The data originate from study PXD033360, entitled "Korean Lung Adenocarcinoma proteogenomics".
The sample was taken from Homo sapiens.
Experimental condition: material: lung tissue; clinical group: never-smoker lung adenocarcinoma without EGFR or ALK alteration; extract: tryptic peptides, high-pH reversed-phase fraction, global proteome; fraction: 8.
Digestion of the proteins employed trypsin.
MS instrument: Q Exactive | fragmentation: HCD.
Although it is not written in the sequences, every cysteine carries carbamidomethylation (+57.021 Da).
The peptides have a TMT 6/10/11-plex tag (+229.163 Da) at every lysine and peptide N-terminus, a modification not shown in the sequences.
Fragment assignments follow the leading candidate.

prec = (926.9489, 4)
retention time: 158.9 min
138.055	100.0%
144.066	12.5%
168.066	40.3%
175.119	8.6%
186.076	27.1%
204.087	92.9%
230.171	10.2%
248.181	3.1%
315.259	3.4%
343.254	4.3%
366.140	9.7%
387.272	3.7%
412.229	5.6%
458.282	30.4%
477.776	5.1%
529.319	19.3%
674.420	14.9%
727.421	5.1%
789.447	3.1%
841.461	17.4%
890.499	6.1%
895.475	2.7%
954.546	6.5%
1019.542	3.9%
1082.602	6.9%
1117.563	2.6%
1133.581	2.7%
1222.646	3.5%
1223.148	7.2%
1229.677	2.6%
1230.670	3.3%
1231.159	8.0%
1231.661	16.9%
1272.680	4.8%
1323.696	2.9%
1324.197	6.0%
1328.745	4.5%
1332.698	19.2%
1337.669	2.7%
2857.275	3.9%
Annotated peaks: 138.055 = ox HexNAc fragment; 144.066 = ox HexNAc fragment; 168.066 = ox HexNAc-2H2O; 175.119 = y1+; 186.076 = ox HexNAc-H2O; 204.087 = ox HexNAc; 230.171 = intact tag; 315.259 = a1+; 343.254 = b1+; 366.140 = ox HexHexNAc; 387.272 = y3+; 458.282 = b2+; 529.319 = b3+; 674.420 = y6+; 727.421 = b5+; 789.447 = y7+; 841.461 = b6+; 890.499 = y8+; 954.546 = b7+; 1019.542 = y9+; 1082.602 = b8+; 1133.581 = y10+; 1229.677 = b9+; 1230.670 = b9+ M+1; 1231.159 = Y0++; 1231.661 = Y0++ M+1; 1328.745 = b10+; 1332.698 = Y1++
Interpretation: LDAPTNLQFVNETDSTVLVR with an N-glycan of about 1241 Da, composition not settled, taking the precursor as the M+2 isotope peak - good
Neutral mass: 3703.766 Da